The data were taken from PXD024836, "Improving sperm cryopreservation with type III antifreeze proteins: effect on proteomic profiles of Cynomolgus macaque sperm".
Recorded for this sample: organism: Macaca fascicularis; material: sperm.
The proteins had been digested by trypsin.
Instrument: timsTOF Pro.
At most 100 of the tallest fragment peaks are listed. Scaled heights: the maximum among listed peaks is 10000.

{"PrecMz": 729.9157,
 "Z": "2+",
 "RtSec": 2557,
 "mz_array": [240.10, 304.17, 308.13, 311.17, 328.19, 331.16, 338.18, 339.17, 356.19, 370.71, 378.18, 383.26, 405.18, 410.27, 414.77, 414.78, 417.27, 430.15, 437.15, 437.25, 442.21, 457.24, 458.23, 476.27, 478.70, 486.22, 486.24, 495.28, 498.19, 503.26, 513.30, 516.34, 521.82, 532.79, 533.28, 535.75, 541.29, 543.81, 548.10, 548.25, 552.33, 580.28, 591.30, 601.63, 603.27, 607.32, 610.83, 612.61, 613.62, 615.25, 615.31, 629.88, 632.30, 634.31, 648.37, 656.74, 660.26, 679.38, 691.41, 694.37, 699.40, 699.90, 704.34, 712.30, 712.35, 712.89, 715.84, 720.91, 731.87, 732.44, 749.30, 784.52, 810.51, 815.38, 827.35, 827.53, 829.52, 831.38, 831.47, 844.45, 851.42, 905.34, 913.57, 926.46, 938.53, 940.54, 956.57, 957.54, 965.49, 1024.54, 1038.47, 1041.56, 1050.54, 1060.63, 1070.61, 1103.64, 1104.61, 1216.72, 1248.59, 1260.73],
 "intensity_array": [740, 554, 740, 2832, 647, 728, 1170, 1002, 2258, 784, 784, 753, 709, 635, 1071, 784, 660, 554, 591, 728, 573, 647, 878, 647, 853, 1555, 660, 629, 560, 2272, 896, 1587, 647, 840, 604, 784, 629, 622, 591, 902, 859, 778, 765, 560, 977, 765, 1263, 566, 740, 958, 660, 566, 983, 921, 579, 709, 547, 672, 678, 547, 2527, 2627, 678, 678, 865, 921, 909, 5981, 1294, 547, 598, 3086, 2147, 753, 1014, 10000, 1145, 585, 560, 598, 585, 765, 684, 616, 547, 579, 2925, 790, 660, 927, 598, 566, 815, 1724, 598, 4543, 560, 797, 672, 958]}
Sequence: QAGVFEPTIVK[Carbamyl]VK (possible)
Neutral mass: 1457.817 Da
Peak assignments: 240.10 -> b3-NH3, 304.17 -> GVF internal, 338.18 -> b4-H2O, 339.17 -> b4-NH3, 356.19 -> b4, 417.27 -> y3, 486.24 -> b5-NH3, 503.26 -> b5, 516.34 -> y4, 543.81 -> y9-NH3^2+, 552.33 -> y9^2+, 607.32 -> b11^2+, 632.30 -> b6, 720.91 -> prec-H2O^2+, 810.51 -> y7-NH3, 827.53 -> y7, 926.46 -> b9-NH3, 956.57 -> y8, 1024.54 -> b10-H2O, 1103.64 -> y9